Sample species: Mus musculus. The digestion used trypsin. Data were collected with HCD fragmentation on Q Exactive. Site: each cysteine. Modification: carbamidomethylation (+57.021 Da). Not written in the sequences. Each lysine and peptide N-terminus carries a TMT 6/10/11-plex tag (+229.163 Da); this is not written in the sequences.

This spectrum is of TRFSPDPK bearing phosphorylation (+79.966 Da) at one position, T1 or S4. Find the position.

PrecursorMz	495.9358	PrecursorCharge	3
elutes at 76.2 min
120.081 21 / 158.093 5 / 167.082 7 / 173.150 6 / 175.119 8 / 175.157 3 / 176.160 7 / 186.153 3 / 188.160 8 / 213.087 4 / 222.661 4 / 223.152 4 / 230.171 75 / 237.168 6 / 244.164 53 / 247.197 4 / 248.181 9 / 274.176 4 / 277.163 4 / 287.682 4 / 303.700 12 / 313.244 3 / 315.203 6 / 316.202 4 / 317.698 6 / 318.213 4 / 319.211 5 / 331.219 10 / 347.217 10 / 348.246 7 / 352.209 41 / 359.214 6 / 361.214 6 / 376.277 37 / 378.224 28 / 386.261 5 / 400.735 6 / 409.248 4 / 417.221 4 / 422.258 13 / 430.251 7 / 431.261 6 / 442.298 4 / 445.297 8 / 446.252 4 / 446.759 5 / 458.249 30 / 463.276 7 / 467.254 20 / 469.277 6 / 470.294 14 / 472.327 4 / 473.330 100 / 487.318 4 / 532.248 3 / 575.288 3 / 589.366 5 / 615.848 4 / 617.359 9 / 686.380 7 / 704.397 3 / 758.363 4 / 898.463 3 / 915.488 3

The modification is assigned to S4: TRFS(+79.97)PDPK. Evidence: b2++ at 244.164, b3++ at 317.698 and b1 at 331.219. Fits S4. Does not fit T1.

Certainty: 0.99
Peak identities:
m/z 376.277: y1
m/z 473.330: y2
m/z 237.168: y2++
m/z 331.219: b1
m/z 487.318: b2
m/z 244.164: b2++
m/z 317.698: b3++
m/z 470.294: b2-NH3
m/z 617.359: b3-NH3
m/z 352.209: b4-H3PO4++
m/z 400.735: b5-H3PO4++
m/z 915.488: b6-H3PO4
m/z 458.249: b6-H3PO4++
m/z 463.276: precursor-H3PO4+++
m/z 213.087: internal PD
m/z 120.081: imm F
m/z 230.171: intact tag